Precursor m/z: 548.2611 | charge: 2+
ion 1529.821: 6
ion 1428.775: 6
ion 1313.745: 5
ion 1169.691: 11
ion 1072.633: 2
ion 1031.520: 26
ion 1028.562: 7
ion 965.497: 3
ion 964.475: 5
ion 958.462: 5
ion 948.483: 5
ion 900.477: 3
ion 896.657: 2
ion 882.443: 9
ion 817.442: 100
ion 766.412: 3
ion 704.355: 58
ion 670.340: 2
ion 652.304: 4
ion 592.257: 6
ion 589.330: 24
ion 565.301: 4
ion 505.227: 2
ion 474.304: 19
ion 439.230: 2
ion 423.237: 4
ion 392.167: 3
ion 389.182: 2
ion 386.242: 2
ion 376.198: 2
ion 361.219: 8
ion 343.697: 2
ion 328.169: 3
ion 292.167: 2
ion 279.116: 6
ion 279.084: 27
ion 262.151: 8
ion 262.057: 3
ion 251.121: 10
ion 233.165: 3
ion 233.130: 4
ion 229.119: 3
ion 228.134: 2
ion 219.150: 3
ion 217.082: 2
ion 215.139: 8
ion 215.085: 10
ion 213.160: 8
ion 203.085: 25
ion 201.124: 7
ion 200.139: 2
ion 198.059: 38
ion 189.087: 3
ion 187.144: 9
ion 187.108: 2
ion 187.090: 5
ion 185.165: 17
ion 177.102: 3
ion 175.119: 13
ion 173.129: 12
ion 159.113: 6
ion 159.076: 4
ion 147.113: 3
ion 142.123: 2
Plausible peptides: {"MM[Oxidation]LDDIVSR": "55%", "M[Oxidation]MLDDIVSR": "45%"}
These differ only in where the modification sits.
Protein: Far upstream element-binding protein 2 (Khsrp, Q3U0V1)
Protein positions: 207-215
Organism: Mus musculus
Peaks accounted for, taking the likeliest candidate: 175.119: y1, 262.151: y2, 361.219: y3, 474.304: y4, 589.330: y5, 704.355: y6, 817.442: y7, 964.475: y8, 279.084: b2, 392.167: b3, 900.477: y8-64, 215.085: b2-64, 328.169: b3-64, 159.113: internal VS-28, 185.165: internal IV-28, 187.108: internal VS, 201.124: internal LD-28, 213.160: internal IV, 229.119: internal LD

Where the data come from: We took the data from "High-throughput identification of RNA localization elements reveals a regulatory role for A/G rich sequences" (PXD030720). Organism: Mus musculus. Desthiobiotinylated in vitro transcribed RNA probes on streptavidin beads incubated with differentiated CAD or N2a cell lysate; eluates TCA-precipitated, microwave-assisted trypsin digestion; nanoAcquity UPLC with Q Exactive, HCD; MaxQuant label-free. Sample details: material: RNA pull-down eluate from differentiated neuronal cell lysate; extract: desthiobiotinylated RNA affinity purification. Proteolysis was carried out with trypsin. Source instrument: Q Exactive HF. Processing: isotope clusters collapsed and converted to charge 1; other peaks left as measured.